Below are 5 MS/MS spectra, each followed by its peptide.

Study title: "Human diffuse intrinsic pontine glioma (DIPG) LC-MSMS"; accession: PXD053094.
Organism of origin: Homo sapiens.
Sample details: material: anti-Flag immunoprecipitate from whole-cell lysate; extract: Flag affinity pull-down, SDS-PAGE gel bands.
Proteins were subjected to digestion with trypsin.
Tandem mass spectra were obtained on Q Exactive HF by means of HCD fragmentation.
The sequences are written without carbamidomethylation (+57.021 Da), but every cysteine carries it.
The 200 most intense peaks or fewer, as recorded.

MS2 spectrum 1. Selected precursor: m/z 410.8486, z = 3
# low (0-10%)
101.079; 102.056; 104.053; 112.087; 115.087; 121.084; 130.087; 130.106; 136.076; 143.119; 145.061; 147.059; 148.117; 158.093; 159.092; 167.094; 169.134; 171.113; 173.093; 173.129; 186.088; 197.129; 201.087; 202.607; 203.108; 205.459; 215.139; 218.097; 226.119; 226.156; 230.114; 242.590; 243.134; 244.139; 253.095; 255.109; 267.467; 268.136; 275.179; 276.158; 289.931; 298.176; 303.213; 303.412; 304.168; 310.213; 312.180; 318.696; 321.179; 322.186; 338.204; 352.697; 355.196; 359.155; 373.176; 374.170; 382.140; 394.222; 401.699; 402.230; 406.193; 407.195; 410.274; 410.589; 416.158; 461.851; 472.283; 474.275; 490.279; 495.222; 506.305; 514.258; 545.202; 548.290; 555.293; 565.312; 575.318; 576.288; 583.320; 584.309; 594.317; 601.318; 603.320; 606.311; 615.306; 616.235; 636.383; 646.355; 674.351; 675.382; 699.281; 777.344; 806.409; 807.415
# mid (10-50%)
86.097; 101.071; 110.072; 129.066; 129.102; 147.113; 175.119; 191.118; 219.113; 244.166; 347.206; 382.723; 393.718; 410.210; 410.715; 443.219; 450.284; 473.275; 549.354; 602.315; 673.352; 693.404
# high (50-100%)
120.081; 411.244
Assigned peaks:
ion	m/z
y_1 +R	175.119
y_2 +H	312.180
y_3 +M	443.219
y_4 +A	514.258
y_5 +T	615.306
b_2 +DH	253.095
b_3 +Y	416.158
b_4 +E	545.202
b_5 +A	616.235
y_1-NH3	158.093
b_6-H2O	699.281
immonium E	102.056
immonium M	104.053
immonium H	110.072
immonium R-NH3	112.087
immonium Y	136.076
Putative IDs: {"DHYEATAMHR": "very likely"}
Cleavages seen: 8 of 9 | Precursor neutral mass: 1229.524 Da

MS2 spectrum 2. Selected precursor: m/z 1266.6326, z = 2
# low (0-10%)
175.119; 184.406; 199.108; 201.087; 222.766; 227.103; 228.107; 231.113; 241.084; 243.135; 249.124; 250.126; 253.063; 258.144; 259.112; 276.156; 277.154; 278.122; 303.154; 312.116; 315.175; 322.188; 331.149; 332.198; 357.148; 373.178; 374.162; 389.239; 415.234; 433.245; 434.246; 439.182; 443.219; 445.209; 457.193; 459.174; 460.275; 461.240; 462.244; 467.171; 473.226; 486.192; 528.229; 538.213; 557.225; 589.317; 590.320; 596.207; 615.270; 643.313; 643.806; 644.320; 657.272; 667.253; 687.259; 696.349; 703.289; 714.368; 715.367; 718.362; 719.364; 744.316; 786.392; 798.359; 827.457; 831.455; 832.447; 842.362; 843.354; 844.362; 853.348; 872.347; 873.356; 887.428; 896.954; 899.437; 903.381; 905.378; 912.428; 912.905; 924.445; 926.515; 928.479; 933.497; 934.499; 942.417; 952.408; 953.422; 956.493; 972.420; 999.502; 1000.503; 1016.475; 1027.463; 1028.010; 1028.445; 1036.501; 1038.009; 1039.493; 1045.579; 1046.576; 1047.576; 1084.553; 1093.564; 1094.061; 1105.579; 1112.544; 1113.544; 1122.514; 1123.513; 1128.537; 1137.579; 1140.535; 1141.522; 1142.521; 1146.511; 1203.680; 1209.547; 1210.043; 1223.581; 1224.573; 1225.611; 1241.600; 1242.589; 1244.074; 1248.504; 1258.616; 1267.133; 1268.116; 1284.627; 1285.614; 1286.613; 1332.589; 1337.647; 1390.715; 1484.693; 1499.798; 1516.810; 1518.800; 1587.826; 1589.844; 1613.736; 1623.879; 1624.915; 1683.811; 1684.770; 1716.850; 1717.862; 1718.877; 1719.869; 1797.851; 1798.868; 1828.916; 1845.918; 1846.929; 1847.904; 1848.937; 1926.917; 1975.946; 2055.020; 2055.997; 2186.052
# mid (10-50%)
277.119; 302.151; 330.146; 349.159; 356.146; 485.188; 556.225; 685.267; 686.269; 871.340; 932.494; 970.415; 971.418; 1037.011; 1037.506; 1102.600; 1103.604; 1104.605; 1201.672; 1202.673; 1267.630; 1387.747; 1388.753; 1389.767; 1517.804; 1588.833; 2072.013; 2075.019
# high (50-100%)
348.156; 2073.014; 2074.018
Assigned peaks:
ion	m/z
y_2 +EK	276.156
y_3 +I	389.239
y_4 +A	460.275
y_5 +E	589.317
y_6 +E	718.362
y_7 +L	831.455
y_8 +T	932.494
y_9 +L	1045.579
y_10 +G	1102.600
y_11 +V	1201.672
y_12 +W	1387.747
y_14 +AE	1587.826
y_15 +E	1716.850
y_16 +E	1845.918
y_18 +PE	2072.013
y_18 2+	1036.501
b_2 +EF	277.119
b_3 +A	348.156
b_4 +I	461.240
y_2-H2O	258.144
b_2-H2O	259.112
b_3-H2O	330.146
b_7-H2O	798.359
b_15-H2O	1683.811
a_2	249.124
a_4	433.245
int. PE-CO	199.108
int. EA	201.087
int. PE	227.103
int. LE	243.135
int. FAI	332.198
int. PEE	356.146
int. EEEA	459.174
int. TLEE	473.226
int. PEEE	485.188
int. PEEEA	556.225
int. PEEEAE	685.267
int. PE isotope	228.107
a_2 isotope	250.126
b_2 isotope	278.122
b_3-H2O isotope	331.149
b_3 isotope	349.159
int. PEE isotope	357.148
a_4 isotope	434.246
b_4 isotope	462.244
int. PEEE isotope	486.192
int. PEEEA isotope	557.225
y_5 isotope	590.320
int. PEEEAE isotope	686.269
y_6 isotope	719.364
y_8 isotope	933.497
y_8 2nd isotope	934.499
y_9 isotope	1046.576
y_9 2nd isotope	1047.576
y_10 isotope	1103.604
y_10 2nd isotope	1104.605
y_11 isotope	1202.673
y_11 2nd isotope	1203.680
y_12 isotope	1388.753
y_12 2nd isotope	1389.767
y_14 isotope	1588.833
y_14 2nd isotope	1589.844
y_16 isotope	1846.929
Putative IDs: {"EFAIPEEEAEWVGLTLEEAIEK": "near certain"}
Cleavages seen: 17 of 21 | Precursor neutral mass: 2531.251 Da

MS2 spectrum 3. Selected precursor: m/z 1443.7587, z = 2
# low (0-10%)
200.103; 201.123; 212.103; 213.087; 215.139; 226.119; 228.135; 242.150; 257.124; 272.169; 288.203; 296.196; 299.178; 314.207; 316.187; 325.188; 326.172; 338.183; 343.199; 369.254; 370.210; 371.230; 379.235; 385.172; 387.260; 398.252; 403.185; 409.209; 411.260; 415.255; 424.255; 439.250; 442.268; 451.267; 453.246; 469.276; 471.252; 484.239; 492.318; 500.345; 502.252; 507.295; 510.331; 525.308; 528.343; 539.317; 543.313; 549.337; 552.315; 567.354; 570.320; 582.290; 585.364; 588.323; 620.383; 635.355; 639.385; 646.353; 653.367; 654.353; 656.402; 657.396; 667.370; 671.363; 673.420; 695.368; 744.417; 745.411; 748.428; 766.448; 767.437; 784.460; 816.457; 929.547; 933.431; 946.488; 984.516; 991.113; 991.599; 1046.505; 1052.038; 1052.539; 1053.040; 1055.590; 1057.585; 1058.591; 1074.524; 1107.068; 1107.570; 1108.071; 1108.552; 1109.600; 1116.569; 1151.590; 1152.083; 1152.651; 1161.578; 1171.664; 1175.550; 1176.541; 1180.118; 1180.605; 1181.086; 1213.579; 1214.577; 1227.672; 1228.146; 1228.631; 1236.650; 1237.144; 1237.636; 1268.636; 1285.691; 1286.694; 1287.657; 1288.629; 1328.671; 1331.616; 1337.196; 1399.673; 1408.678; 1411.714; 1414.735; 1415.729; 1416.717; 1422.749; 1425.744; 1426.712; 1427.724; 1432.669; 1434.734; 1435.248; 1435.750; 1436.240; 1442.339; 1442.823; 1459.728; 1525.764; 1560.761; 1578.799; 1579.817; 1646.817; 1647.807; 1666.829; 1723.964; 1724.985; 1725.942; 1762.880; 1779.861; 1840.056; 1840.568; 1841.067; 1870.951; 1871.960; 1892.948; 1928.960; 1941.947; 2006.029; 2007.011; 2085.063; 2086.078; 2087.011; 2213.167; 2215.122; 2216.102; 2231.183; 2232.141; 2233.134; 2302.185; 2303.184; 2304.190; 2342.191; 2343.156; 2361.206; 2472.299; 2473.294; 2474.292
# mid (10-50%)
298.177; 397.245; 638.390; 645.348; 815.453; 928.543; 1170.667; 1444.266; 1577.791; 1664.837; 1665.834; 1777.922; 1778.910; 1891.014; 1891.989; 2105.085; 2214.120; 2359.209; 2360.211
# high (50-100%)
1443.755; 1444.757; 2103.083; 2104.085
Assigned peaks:
ion	m/z
y_2 +YR	338.183
y_3 +L	451.267
y_4 +H	588.323
y_5 +G	645.348
y_6 +V	744.417
y_7 +A	815.453
y_8 +L	928.543
y_9 +E	1057.585
y_10 +L	1170.667
y_11 +D	1285.691
y_12 +E	1414.735
y_13 +Y	1577.791
y_14 +S	1664.837
y_15 +L	1777.922
y_16 +L	1891.014
y_17 +D	2006.029
y_18 +P	2103.083
y_18 2+	1052.038
y_20 +AQ	2302.185
y_20 2+	1151.590
y_21 +G	2359.209
y_21 2+	1180.118
y_22 +L	2472.299
y_22 2+	1236.650
b_2 +TL	215.139
b_3 +T	316.187
b_4 +V	415.255
b_5 +L	528.343
b_6 +G	585.364
b_7 +A	656.402
b_8 +Q	784.460
y_4-H2O	570.320
y_10-H2O	1152.651
y_13-NH3	1560.761
y_14-H2O	1646.817
y_18-H2O	2085.063
y_18-NH3	2086.078
y_19-H2O	2213.167
y_19-NH3	2214.120
y_19-H2O 2+	1107.068
y_19-NH3 2+	1107.570
y_21-NH3	2342.191
y_22-NH3 2+	1228.146
b_3-H2O	298.177
b_4-H2O	397.245
b_5-H2O	510.331
b_6-H2O	567.354
b_7-H2O	638.390
b_8-H2O	766.448
b_8-NH3	767.437
b_18-NH3	1941.947
a_4	387.260
a_5	500.345
prec-NH3 2+	1435.248
int. AQ	200.103
int. TV	201.123
int. PD	213.087
int. QP	226.119
int. AVG	228.135
int. LGA	242.150
int. GAQ	257.124
int. LTV-H2O	296.196
int. LTV	314.207
int. PDL	326.172
int. LGAQ	370.210
int. TVLG	371.230
b_3-H2O isotope	299.178
b_4-H2O isotope	398.252
y_5 isotope	646.353
y_7 isotope	816.457
y_8 isotope	929.547
y_18 2+ isotope	1052.539
y_18 2+ 2nd isotope	1053.040
y_9 isotope	1058.591
y_19-NH3 2+ isotope	1108.071
y_20 2+ isotope	1152.083
y_10 isotope	1171.664
y_22 2+ isotope	1237.144
y_22 2+ 2nd isotope	1237.636
y_11 isotope	1286.694
y_12 isotope	1415.729
prec-NH3 2+ isotope	1435.750
prec-NH3 2+ 2nd isotope	1436.240
y_13 isotope	1578.799
y_14-H2O isotope	1647.807
y_14 isotope	1665.834
y_14 2nd isotope	1666.829
y_18 isotope	2104.085
y_18 2nd isotope	2105.085
y_19-NH3 isotope	2215.122
y_20 isotope	2303.184
y_20 2nd isotope	2304.190
y_21 isotope	2360.211
y_21 2nd isotope	2361.206
y_22 isotope	2473.294
y_22 2nd isotope	2474.292
Putative IDs: {"TLTVLGAQPDLLSYEDLELAVGHLYR": "very likely"}
Cleavages seen: 23 of 25 | Precursor neutral mass: 2885.503 Da

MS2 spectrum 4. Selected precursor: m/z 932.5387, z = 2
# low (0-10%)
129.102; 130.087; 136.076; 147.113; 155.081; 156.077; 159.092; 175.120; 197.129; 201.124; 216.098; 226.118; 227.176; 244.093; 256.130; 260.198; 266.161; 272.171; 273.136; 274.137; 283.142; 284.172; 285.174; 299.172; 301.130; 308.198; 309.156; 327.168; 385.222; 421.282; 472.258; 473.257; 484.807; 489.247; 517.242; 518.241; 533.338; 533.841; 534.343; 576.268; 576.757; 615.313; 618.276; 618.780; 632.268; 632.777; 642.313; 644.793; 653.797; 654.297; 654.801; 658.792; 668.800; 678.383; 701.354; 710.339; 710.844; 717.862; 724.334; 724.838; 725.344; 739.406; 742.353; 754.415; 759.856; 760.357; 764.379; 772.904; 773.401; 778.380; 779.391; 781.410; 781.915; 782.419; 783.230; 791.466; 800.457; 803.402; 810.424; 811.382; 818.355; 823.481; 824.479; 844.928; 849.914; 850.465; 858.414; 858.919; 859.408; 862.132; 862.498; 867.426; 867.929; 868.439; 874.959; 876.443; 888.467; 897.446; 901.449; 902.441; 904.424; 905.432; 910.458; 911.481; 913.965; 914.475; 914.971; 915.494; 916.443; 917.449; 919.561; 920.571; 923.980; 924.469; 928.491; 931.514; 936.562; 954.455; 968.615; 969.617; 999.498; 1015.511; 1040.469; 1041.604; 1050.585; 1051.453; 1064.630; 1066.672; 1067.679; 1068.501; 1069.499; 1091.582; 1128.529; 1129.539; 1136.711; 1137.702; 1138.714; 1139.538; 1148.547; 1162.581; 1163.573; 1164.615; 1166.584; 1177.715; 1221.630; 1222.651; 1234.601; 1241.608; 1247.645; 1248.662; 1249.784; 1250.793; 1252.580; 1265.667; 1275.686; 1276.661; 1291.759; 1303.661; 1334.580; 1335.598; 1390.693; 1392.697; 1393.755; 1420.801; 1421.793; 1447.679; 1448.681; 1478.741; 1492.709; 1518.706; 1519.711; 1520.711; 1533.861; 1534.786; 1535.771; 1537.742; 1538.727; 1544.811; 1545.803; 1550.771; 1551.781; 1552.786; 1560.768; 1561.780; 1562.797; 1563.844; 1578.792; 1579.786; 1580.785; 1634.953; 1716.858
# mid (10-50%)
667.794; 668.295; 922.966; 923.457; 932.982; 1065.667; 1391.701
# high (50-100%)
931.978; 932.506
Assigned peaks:
ion	m/z
y_1 +R	175.120
y_7	823.481
y_8 +L	936.562
y_9 +Q	1064.630
y_10 +I	1177.715
y_11 +N	1291.759
y_12 +E	1420.801
y_13 +I	1533.861
y_14 +T	1634.953
b_7	800.457
b_8 +Q	928.491
b_9 +L	1041.604
b_11 +PH	1275.686
b_8-NH3	911.481
y_7 isotope	824.479
y_12 isotope	1421.793
Putative IDs: {"KTTIENIQLPHTLLSR": "very likely"}
Cleavages seen: 10 of 15 | Precursor neutral mass: 1863.063 Da

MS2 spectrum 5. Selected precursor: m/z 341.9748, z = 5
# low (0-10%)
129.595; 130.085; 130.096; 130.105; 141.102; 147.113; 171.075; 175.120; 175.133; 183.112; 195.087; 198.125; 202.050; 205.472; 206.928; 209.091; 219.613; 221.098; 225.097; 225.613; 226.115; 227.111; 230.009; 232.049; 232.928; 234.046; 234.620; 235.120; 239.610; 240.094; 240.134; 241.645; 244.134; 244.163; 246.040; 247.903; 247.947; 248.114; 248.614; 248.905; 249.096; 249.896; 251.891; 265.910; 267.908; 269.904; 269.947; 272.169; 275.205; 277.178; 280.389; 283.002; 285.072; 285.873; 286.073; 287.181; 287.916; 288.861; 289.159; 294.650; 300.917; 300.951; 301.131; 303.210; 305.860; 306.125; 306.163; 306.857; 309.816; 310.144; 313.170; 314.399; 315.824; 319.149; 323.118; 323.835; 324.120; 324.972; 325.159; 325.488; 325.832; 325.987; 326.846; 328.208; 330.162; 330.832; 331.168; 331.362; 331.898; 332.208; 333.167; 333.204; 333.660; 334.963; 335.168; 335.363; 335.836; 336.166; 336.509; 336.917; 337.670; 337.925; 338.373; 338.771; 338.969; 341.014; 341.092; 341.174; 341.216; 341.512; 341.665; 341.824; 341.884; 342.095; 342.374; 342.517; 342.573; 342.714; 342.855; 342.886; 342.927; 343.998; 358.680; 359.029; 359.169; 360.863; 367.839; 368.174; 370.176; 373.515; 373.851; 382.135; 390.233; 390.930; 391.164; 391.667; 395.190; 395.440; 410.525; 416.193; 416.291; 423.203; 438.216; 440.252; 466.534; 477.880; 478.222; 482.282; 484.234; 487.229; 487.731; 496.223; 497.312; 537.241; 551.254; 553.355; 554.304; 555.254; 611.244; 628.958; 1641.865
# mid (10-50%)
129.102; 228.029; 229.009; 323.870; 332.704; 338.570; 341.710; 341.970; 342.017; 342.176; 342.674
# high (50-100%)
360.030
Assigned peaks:
ion	m/z
y_1 +K	147.113
y_2 +K	275.205
y_3 +D	390.233
b_2 +SR	244.134
b_3 +D	359.169
b_4 +H	496.223
b_4 2+	248.614
b_5 +D	611.244
b_5 2+	306.125
b_6 2+ +K	370.176
b_8 2+ +PH	487.229
b_8 3+	325.159
b_9 2+ +Q	551.254
b_9 3+	367.839
b_10 3+ +Q	410.525
b_12 3+ +SD	477.880
y_1-H2O	129.102
y_1-NH3	130.085
y_2-NH3 2+	129.595
y_5-NH3 2+	294.650
y_6-NH3 2+	358.680
b_2-NH3	227.111
b_4-H2O	478.222
b_4-H2O 2+	239.610
a_3	331.168
prec-H2O 5+	338.373
prec-NH3 5+	338.570
prec 5+	341.970
prec-NH3 5+ isotope	338.771
prec-NH3 5+ 2nd isotope	338.969
b_9 3+ isotope	368.174
b_8 2+ isotope	487.731
Putative IDs: {"SRDHDKPHQQSDKK": "near certain"}
Cleavages seen: 11 of 13 | Precursor neutral mass: 1704.838 Da